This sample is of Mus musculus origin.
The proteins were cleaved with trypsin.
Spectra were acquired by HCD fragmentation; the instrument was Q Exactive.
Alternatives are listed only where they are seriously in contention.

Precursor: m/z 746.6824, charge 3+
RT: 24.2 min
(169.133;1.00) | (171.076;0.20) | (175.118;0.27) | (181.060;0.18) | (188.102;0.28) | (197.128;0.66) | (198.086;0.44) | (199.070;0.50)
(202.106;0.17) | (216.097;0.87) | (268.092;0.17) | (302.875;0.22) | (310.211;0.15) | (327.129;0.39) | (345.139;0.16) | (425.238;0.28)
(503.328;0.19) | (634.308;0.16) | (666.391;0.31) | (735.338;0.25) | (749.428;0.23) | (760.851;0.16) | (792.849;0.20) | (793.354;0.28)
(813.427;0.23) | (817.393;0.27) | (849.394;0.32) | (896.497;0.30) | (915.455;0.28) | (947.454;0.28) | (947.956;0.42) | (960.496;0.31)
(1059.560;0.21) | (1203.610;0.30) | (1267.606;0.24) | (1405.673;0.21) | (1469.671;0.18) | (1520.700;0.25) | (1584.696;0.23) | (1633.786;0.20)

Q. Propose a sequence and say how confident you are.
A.
1. NTEPVLDSDGSYFM(ox)YSKLR (prob. 0.99)

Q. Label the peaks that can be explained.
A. 169.133 = internal PV-28; 175.118 = y1; 188.102 = a2; 197.128 = internal PV; 198.086 = b2-18; 199.070 = b2-17; 216.097 = b2; 310.211 = internal PVL; 327.129 = b3-18; 345.139 = b3; 425.238 = internal PVLD; 503.328 = y4; 634.308 = y10^2+; 666.391 = y5; 735.338 = y12^2+; 749.428 = y6-64; 760.851 = y13-64^2+; 792.849 = y13^2+; 793.354 = y13^2+ 13C; 813.427 = y6; 817.393 = y14-64^2+; 849.394 = y14^2+; 896.497 = y7-64; 915.455 = y16-64^2+; 947.454 = y16^2+; 947.956 = y16^2+ 13C; 960.496 = y7; 1059.560 = y8-64; 1203.610 = y10-64; 1267.606 = y10; 1405.673 = y12-64; 1469.671 = y12; 1520.700 = y13-64; 1584.696 = y13; 1633.786 = y14-64

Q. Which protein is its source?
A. Immunoglobulin heavy constant gamma 2A (Ighg2a, P01865), residues 275 to 293 (shared; other genes: 3).